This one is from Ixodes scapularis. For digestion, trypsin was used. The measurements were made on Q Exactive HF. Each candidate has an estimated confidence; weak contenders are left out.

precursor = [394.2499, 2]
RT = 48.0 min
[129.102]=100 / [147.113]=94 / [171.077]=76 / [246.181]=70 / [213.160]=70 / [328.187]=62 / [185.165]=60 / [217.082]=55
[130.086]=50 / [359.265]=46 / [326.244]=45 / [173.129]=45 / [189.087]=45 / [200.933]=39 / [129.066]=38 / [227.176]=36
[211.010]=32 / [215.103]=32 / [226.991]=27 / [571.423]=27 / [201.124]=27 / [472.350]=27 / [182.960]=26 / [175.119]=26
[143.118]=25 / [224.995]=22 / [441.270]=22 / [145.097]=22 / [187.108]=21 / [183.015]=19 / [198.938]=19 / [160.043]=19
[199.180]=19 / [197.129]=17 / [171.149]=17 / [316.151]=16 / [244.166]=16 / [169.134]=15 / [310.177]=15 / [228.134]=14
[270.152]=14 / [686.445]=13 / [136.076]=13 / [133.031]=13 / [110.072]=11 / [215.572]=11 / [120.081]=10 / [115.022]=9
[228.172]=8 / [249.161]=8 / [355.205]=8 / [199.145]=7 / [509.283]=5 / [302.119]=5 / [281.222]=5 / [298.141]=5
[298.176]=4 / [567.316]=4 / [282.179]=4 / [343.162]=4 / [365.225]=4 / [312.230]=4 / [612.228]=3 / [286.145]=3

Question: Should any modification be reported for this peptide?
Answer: No, none to report.

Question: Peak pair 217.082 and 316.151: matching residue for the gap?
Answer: The distance between the peaks is 99.069, which fits the residue mass of valine (V), 99.068.

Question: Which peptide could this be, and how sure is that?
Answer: TDVILVK (99%)

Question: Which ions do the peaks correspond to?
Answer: 129.10 -> y1-H2O, 130.09 -> y1-NH3, 147.11 -> y1, 189.09 -> a2, 217.08 -> b2, 228.17 -> y2-H2O, 246.18 -> y2, 298.14 -> b3-H2O, 316.15 -> b3, 326.24 -> int VIL, 328.19 -> int DVI, 359.27 -> y3, 441.27 -> int DVIL, 472.35 -> y4, 571.42 -> y5, 686.45 -> y6